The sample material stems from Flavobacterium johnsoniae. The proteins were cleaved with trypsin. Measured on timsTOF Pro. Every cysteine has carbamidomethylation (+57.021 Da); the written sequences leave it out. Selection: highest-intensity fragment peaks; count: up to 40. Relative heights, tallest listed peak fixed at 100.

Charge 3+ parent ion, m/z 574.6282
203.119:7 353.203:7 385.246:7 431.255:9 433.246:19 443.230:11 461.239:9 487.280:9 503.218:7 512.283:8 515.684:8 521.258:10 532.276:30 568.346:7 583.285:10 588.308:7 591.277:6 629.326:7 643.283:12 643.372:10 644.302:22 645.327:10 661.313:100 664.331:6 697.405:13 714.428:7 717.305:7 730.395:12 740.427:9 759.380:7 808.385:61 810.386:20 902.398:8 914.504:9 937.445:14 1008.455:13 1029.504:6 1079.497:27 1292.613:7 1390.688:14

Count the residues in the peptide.
Residue count: 16.

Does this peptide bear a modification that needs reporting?
No, none.

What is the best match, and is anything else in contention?
AIFTPIAAEFEANEAK
Confidence in the match: secure

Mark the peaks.
433.25 b4
443.23 y4-H2O
461.24 y4
512.28 b5-H2O
532.28 y5
643.37 b6
645.33 y12²⁺
661.31 y6
714.43 b7
808.39 y7
914.50 b9
1008.46 y9
1079.50 y10
1390.69 y13

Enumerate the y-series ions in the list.
y4, y5, y6, y7, y9, y10, y12 and y13.